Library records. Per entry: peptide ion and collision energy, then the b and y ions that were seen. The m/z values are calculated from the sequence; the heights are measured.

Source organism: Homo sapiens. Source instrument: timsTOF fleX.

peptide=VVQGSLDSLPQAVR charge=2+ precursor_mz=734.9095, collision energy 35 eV
(885.479 16) <y8>;
(899.483 7) <b9>;
(996.536 31) <b10>;
(998.563 100) <y9>;
(1085.595 49) <y10>;
(1142.616 14) <y11>

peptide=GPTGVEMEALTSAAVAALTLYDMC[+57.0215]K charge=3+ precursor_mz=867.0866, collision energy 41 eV
(757.373 48) <y14(2+)>;
(872.382 71) <b9>;
(930.406 73) <y7>;
(985.466 100) <b10>;
(1043.490 41) <y8>;
(1114.527 41) <y9>;
(1185.564 59) <y10>

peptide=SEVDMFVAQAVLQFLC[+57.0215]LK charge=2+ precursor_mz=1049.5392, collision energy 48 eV
(879.392 71) <b8>;
(921.523 87) <y7>;
(1007.450 100) <b9>;
(1020.591 85) <y8>;
(1091.628 90) <y9>

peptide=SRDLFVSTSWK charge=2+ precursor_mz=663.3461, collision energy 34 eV
(854.441 37) <y7>;
(906.468 35) <b8>;
(967.525 59) <y8>;
(993.500 100) <b9>;
(1082.552 71) <y9>;
(1179.579 97) <b10>

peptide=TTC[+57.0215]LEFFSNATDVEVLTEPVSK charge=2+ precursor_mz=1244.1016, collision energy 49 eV
(872.509 36) <y8>;
(899.397 89) <b7>;
(986.429 36) <b8>;
(1001.551 75) <y9>;
(1100.620 100) <y10>

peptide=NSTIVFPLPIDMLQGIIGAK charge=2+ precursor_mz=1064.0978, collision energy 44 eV
(686.420 2) <y7>;
(872.488 100) <b8>;
(930.544 17) <y9>;
(969.540 12) <b9>;
(1045.571 44) <y10>;
(1082.625 14) <b10>;
(1158.655 9) <y11>;
(1255.708 15) <y12>;
(1368.792 2) <y13>;
(1465.845 11) <y14>

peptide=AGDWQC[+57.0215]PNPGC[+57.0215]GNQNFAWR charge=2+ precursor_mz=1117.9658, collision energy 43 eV
(821.405 35) <y6>;
(929.357 78) <b8>;
(992.470 100) <y8>;
(1152.500 59) <y9>;
(1306.575 97) <y11>

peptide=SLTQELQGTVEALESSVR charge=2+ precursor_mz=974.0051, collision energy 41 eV
(800.415 13) <b7>;
(857.436 12) <b8>;
(890.458 57) <y8>;
(958.484 88) <b9>;
(989.526 57) <y9>;
(1057.552 51) <b10>;
(1090.574 100) <y10>;
(1147.595 91) <y11>;
(1257.632 57) <b12>

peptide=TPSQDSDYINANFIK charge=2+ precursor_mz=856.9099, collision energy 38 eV
(414.198 58) <b4>;
(894.348 33) <b8>;
(982.536 39) <y8>;
(1007.432 46) <b9>;
(1184.595 100) <y10>

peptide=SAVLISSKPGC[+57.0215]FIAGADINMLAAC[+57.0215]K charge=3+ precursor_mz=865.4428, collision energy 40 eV
(693.342 23) <y6>;
(807.385 6) <y7>;
(894.472 31) <b18(2+)>;
(904.928 31) <y17(2+)>;
(920.469 6) <y8>;
(940.546 13) <b10>;
(951.493 50) <b19(2+)>;
(968.976 38) <y18(2+)>;
(1012.492 84) <y19(2+)>;
(1017.013 42) <b20(2+)>;
(1035.496 100) <y9>;
(1056.008 71) <y20(2+)>;
(1073.555 59) <b21(2+)>;
(1100.577 24) <b11>;
(1106.533 32) <y10>;
(1109.074 13) <b22(2+)>;
(1112.550 73) <y21(2+)>;
(1163.555 18) <y11>;
(1169.092 74) <y22(2+)>;
(1218.626 6) <y23(2+)>;
(1234.592 55) <y12>;
(1247.645 27) <b12>;
(1347.676 41) <y13>

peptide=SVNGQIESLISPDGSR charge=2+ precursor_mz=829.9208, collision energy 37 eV
(728.357 20) <b7>;
(844.452 85) <y8>;
(928.473 95) <b9>;
(931.484 82) <y9>;
(1041.557 100) <b10>;
(1060.527 83) <y10>;
(1128.589 35) <b11>;
(1173.611 38) <y11>